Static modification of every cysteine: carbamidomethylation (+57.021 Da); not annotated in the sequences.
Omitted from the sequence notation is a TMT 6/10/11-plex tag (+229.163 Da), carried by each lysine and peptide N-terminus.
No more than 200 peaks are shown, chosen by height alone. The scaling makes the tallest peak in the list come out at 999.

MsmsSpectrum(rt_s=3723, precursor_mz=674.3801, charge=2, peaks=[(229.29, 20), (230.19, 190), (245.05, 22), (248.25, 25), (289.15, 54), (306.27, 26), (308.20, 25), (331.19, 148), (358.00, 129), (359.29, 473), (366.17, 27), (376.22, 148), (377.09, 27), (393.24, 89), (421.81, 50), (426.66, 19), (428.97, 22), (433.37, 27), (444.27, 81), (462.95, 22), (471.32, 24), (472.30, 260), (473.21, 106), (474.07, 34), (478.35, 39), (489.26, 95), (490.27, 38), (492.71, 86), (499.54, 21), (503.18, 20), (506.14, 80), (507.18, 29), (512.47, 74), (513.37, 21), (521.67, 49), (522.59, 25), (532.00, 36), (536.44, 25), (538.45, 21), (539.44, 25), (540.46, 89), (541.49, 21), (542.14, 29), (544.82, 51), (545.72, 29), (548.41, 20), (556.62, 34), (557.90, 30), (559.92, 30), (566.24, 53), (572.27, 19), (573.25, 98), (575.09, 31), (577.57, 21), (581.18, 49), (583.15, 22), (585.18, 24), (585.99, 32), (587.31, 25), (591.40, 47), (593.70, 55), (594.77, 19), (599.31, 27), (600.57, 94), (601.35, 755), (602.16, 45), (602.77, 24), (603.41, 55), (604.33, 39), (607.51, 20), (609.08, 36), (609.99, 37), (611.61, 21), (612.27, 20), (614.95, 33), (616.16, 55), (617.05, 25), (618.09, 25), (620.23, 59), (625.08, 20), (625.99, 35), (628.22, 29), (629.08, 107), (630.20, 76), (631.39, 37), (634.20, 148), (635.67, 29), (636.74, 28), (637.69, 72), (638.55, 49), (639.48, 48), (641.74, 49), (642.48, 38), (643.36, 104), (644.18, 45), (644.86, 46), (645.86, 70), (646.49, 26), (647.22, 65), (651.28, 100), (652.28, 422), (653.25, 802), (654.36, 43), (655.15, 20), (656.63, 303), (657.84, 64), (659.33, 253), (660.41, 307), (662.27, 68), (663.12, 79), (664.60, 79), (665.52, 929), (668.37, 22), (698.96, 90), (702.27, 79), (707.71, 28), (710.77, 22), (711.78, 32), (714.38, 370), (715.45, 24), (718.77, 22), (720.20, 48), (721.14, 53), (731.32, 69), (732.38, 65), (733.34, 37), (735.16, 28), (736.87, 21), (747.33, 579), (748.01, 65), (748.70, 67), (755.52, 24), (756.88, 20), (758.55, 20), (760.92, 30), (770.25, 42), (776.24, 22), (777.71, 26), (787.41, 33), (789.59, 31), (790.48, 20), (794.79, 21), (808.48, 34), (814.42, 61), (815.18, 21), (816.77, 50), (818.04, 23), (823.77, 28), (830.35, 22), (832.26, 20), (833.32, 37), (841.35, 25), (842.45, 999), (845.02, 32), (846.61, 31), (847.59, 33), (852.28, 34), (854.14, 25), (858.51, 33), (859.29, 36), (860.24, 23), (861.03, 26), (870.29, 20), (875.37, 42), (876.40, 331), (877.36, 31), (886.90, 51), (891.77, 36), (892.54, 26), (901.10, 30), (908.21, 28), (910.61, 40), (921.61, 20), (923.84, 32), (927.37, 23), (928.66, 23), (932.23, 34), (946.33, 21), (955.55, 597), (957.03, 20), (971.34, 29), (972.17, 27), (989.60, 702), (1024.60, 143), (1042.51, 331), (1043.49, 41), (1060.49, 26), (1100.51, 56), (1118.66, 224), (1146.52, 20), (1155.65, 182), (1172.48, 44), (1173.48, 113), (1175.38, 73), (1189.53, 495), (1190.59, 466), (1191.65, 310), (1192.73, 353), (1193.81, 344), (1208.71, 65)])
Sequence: ELELQISMR
Confidence in the match: 99%
Next best: nothing close
Modified residues: only the fixed ones
Chemical formula: C55[13C]4H103N14[15N]O18S
Error: +1.9 ppm
Intensity explained: 43%
Backbone bonds with an ion: 8 of 8
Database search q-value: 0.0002
Species: Mus musculus
Stretches of unproven order: none
Assignments:
393.24,y3
506.14,y4
634.20,y5
747.33,y6
876.40,y7
989.60,y8
359.29,b1
472.30,b2
601.35,b3
714.38,b4
842.45,b5
955.55,b6
1042.51,b7
1173.48,b8
376.22,y3-17
489.26,y4-17
1024.60,b7-18
1155.65,b8-18
331.19,a1
444.27,a2
573.25,a3
665.52,precursor-18(2+)
377.09,y3-17 M+1
473.21,b2 M+1
490.27,y4-17 M+1
507.18,y4 M+1
602.16,b3 M+1
715.45,b4 M+1
877.36,y7 M+1
1043.49,b7 M+1

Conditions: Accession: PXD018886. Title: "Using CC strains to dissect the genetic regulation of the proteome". Sample origin: Mus musculus. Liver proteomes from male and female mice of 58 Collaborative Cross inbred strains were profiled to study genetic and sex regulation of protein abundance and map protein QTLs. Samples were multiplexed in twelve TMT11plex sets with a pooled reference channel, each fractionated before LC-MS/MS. Experimental condition: material: liver; strain: Collaborative Cross inbred strains (mixed); mixed: 10 Collaborative Cross mice of both sexes plus pooled reference channel. The digest was prepared with trypsin. The fragmentation method was CID, and the measurements were made on Orbitrap Fusion Lumos. MS2 resolution: low (0.5 m/z tolerance).